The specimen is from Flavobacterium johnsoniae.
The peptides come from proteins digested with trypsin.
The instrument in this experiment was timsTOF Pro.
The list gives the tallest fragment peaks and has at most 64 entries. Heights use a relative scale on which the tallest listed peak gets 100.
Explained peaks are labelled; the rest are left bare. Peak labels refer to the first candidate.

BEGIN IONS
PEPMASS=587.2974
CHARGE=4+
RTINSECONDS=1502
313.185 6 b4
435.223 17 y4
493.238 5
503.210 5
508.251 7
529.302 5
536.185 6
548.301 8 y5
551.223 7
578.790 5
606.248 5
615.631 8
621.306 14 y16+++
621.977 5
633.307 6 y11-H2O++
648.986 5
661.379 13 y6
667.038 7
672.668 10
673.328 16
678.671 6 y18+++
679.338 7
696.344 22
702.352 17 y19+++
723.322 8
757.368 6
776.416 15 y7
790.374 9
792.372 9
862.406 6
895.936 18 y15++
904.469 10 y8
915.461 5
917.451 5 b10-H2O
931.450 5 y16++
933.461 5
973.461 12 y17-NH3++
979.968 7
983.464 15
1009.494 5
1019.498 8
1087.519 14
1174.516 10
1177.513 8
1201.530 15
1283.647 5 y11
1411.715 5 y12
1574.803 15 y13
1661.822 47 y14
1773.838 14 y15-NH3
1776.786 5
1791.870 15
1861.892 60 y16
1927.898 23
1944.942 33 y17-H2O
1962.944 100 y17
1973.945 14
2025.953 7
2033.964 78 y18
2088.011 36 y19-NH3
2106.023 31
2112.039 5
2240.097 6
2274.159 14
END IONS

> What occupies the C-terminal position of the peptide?
Lysine, i.e. K.

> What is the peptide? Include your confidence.
AGLAATAESYKQHNQDLINSSK
Confidence: almost certain, 99%
Also possible: none in contention

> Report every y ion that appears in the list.
y4, y5, y6, y7, y8, y11, y12, y13, y14, y15, y16, y17, y18 and y19.

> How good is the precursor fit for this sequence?
m/z calculated: 587.2976. Resulting error: -0.3 ppm.

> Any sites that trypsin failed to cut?
1 left uncut: after K11.